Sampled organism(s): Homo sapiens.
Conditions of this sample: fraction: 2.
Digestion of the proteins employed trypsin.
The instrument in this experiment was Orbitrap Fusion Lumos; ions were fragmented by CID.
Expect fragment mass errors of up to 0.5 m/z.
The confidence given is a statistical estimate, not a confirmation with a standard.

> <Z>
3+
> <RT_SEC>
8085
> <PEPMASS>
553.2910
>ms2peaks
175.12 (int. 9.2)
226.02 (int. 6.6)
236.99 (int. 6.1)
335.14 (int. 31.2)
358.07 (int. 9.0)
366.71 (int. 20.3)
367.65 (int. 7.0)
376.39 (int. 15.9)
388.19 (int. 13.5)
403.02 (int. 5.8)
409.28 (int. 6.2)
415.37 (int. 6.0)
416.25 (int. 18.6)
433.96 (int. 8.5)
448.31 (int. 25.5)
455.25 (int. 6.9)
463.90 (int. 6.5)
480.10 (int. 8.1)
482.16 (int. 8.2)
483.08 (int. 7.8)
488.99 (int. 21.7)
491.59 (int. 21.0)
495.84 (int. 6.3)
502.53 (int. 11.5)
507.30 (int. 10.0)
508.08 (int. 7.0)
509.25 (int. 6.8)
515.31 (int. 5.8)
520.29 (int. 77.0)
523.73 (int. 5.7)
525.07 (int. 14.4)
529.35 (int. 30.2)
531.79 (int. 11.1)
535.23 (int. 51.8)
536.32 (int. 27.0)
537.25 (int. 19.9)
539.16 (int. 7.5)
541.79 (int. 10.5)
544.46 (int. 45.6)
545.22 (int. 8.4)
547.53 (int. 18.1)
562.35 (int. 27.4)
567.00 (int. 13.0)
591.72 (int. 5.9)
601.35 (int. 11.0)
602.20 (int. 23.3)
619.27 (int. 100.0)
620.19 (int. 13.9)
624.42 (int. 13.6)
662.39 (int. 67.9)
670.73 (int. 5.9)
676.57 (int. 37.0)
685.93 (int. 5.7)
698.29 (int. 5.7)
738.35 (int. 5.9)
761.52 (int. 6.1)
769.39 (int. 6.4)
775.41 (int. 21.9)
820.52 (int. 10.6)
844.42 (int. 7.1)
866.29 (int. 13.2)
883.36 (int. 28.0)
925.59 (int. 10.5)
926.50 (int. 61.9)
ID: [TMT6plex]-SVLFVC[Trioxidation]LGNIC[Carbamidomethyl]R (prob. 0.90)
Elemental formula: C68[13C]4H121N18[15N]O21S2 | Calculated monoisotopic mass: 1656.8530 Da | Error: -1.1 ppm | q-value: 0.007 | Precursor neutral mass: 1656.851 Da | Order not shown by the fragments: S1-V2
Peak identities: 619.27 y(5); 520.29 b(7)++; 662.39 b(10)++; 926.50 b(6); 676.57 b(4); 335.14 y(2); 529.35 b(3); 883.36 y(7); 562.35 y(4); 448.31 y(3); 775.41 b(5); 491.59 y(8)++; 366.71 y(6)++; 416.25 b(2); 547.53 prec-H2O+++; 620.19 y(5) isotope; 388.19 a(2) or b(5)++; 601.35 y(5)-H2O; 175.12 y(1); 463.90 b(6)++